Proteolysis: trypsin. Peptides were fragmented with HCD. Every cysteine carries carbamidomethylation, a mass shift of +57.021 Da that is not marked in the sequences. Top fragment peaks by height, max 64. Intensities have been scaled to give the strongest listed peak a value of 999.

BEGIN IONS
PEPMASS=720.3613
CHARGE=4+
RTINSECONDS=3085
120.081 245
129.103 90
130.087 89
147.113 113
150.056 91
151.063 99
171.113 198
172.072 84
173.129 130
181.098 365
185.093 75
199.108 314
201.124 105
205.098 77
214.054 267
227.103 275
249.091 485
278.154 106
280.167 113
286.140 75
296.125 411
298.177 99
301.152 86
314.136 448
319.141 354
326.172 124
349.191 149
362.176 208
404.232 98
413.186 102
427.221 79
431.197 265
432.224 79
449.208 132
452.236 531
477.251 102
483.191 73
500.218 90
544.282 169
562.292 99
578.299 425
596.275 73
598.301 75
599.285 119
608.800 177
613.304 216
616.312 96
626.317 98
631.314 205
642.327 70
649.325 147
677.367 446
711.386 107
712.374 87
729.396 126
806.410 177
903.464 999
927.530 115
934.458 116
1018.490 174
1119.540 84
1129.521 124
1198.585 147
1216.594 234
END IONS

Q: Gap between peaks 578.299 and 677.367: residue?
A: For a gap of 99.068, the match is valine (V), with residue mass 99.068.

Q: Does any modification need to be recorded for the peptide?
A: Yes (oxidation on M2).

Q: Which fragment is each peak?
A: y1 +K (147.113), y2 +M (278.154), y3 +A (349.191), y4 +Q (477.251), y5 +T (578.299), y6 +V (677.367), y7 +E (806.410), y8 +P (903.464), y8(2+) (452.236), y9 +D (1018.490), y10 +T (1119.540), y11 +P (1216.594), y11(2+) (608.800), b2 +TM[Oxidation] (249.091), b3 +I (362.176), b4 +S (449.208), b5 +L (562.292), b6 +S (649.325), b9 +IGD (934.458), y1-H2O (129.103), y1-NH3 (130.087), y11-H2O (1198.585), b2-CH4SO (185.093), b3-CH4SO (298.177), b4-H2O (431.197), b5-H2O (544.282), b6-H2O (631.314), IG internal (171.113), GN internal (172.072), IS-CO internal (173.129), PT-H2O internal (181.098), PT internal (199.108), IS internal (201.124), FG internal (205.098), PE internal (227.103), IGD internal (286.140), DPT-H2O internal (296.125), TQA internal (301.152), DPT internal (314.136), FGN internal (319.141), PEV internal (326.172), LPTD internal (427.221), FGNL internal (432.224), PTVFGN internal (616.312), PEVTQA internal (626.317), F immonium (120.081)

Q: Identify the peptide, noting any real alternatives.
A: TM[Oxidation]ISLSIGDPTVFGNLPTDPEVTQAMK, almost certain

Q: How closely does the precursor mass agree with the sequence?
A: The expected m/z is 720.3608, making the error +0.7 ppm.

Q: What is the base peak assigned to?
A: Ion y8 is the peak at m/z 903.464: the last 8 residues (PEVTQAMK), charge 1+.

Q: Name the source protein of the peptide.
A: Tyrosine aminotransferase (TAT, P17735), residues 72 to 98.